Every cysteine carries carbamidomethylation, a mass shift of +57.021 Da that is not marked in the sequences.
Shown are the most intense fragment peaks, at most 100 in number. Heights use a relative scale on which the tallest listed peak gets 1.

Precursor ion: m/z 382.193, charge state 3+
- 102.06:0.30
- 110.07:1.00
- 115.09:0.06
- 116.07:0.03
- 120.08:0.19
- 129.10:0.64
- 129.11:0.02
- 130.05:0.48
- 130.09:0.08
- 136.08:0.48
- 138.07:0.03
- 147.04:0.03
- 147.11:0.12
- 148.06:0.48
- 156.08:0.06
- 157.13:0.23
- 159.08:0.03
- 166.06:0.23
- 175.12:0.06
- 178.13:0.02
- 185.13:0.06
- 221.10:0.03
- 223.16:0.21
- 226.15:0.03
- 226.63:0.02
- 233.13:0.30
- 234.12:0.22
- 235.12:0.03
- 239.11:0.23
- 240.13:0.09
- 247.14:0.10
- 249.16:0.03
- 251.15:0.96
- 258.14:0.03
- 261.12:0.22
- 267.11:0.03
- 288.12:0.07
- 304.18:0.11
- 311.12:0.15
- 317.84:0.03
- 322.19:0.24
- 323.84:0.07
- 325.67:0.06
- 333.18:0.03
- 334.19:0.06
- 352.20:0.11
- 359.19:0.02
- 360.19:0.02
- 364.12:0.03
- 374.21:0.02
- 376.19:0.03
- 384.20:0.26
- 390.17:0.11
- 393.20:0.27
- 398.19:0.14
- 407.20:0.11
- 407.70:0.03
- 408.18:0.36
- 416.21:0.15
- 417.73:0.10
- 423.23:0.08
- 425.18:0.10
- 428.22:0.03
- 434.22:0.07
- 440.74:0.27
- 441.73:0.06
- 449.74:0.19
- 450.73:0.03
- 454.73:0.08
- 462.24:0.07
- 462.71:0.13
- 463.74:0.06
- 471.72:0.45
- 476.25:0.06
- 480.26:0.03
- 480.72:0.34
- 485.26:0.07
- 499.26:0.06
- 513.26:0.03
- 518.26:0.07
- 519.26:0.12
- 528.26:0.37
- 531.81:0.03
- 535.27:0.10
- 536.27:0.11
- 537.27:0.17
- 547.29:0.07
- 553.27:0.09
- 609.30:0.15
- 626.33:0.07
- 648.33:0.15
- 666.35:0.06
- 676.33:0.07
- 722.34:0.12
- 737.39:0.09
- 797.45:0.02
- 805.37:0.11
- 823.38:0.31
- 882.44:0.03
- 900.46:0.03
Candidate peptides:
  ALHTADKPYE	toss-up
  ALHTGEKPYE	long shot
Annotation for the leading candidate:
102.06,E immonium
110.07,H immonium
130.05,y1-H2O
136.08,Y immonium
148.06,y1
157.13,a2
185.13,b2
221.10,internal-HT-H2O
223.16,internal-LH-CO
226.15,internal-KP
233.13,internal-PY-CO
239.11,internal-HT
251.15,internal-LH
261.12,internal-PY
288.12,internal-TAD
304.18,b3-H2O
311.12,y2
322.19,b3
334.19,internal-LHT-H2O
352.20,internal-LHT
360.19,b7-H2O 2+
376.19,parent-H2O 3+
390.17,y3-H2O
408.18,y3
416.21,internal-TADK
417.73,b8 2+
423.23,b4
425.18,internal-HTAD
471.72,y8-H2O 2+
480.72,y8 2+
499.26,b9 2+
518.26,y4-H2O
528.26,y9-H2O 2+
536.27,y4
537.27,y9 2+
609.30,b6
722.34,y6
737.39,b7
805.37,y7-H2O
823.38,y7

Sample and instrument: Experimental condition: run type: standard; material: synthetic tryptic peptide pool. Spectra were recorded on Orbitrap Fusion ETD using HCD fragmentation. No biological sample was used; the peptides were synthesised.